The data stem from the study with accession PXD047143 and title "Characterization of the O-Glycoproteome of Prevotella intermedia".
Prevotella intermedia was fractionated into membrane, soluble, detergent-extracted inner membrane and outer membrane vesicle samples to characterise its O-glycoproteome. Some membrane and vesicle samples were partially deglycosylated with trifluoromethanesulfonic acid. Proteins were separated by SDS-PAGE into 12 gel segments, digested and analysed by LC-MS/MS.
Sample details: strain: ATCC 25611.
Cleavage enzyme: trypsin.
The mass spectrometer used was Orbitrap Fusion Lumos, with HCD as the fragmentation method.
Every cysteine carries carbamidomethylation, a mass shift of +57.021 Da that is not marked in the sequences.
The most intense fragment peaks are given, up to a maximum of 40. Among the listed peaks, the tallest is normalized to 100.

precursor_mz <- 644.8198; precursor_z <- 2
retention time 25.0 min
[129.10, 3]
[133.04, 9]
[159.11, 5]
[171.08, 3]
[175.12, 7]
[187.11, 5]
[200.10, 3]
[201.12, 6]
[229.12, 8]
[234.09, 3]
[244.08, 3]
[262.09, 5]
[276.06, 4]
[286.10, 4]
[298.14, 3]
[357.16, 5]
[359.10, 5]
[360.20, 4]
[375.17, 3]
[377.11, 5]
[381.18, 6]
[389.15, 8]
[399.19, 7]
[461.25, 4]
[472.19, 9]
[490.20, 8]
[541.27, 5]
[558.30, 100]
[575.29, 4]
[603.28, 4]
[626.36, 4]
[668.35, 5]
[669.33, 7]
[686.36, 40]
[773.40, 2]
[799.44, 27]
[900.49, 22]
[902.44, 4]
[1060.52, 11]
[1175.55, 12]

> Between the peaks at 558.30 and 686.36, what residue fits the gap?
Observed difference: 128.06. Matching residue: glutamine (Q). Residue mass: 128.06.

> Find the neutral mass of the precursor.
By the relation M = (m/z − 1.00728) × 2, M is 1287.625 Da.

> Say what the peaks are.
175.12 -> y1 +R, 360.20 -> y3 +GQ, 461.25 -> y4 +T, 558.30 -> y5 +P, 686.36 -> y6 +Q, 799.44 -> y7 +L, 900.49 -> y8 +T, 1060.52 -> y9 +C, 1175.55 -> y10 +D, 229.12 -> b2 +ID, 389.15 -> b3 +C, 490.20 -> b4 +T, 603.28 -> b5 +L, 541.27 -> y5-NH3, 668.35 -> y6-H2O, 669.33 -> y6-NH3, 472.19 -> b4-H2O, 201.12 -> a2, 575.29 -> a5, 234.09 -> internal CT-CO, 244.08 -> internal CT-H2O, 262.09 -> internal CT, 276.06 -> internal DC, 357.16 -> internal CTL-H2O, 359.10 -> internal DCT-H2O, 375.17 -> internal CTL, 377.11 -> internal DCT, 133.04 -> imm C(cam)

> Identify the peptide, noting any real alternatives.
- IDCTLQPTGQR (firm)

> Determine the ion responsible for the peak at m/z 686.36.
m/z 686.36, ion y6, the last 6 residues (QPTGQR), charge 1+.